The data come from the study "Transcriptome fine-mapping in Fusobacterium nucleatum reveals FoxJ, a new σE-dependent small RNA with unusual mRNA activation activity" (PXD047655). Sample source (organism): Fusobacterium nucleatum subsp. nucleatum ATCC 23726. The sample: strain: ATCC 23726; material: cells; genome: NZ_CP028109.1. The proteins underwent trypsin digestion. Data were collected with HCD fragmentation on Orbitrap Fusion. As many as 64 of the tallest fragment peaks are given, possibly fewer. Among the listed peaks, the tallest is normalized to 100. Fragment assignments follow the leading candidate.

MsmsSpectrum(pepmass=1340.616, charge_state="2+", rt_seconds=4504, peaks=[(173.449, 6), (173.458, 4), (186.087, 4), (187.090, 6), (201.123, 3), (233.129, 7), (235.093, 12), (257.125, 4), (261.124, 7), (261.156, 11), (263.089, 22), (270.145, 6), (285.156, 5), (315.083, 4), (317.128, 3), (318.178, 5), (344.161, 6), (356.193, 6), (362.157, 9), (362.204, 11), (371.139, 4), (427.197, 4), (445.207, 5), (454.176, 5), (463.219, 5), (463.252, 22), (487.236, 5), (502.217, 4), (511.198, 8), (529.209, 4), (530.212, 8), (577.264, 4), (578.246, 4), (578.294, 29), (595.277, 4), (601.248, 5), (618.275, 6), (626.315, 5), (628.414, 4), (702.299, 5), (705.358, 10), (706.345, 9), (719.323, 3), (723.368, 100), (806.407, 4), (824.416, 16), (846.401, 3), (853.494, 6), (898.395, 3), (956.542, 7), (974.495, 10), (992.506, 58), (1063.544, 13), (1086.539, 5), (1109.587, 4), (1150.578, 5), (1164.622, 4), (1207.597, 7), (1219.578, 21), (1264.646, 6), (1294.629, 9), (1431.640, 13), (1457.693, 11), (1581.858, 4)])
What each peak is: 261.156: y2, 362.204: y3, 463.252: y4, 626.315: y5, 723.368: y6, 824.416: y7, 992.506: y9, 1063.544: y10, 1150.578: y11, 1207.597: y12, 1294.629: y13, 1457.693: y14, 263.089: b2, 362.157: b3, 618.275: b6, 719.323: b7, 705.358: y6-H2O, 706.345: y6-NH3, 806.407: y7-H2O, 974.495: y9-H2O, 530.212: b5-NH3, 601.248: b6-NH3, 702.299: b7-NH3, 235.093: a2, 186.087: int AN, 201.123: int SI, 233.129: int PY-CO, 257.125: int ANA, 261.124: int PY, 270.145: int PAT, 285.156: int VAN, 356.193: int VANA, 463.219: int TPYT, 577.264: int PYTTN
Match: MMVANATGC[Carbamidomethyl]SSIYSGSAPATPYTTNK (highly likely)
Mods: carbamidomethylation on C9 | Calculated mass: 2679.1979 Da | Matched intensity: 69% | Bonds covered: 16 of 25 | Neutral mass: 2679.217 Da | Order not shown by the fragments: A4-A6, G8-I12, P18-A19, N25-K26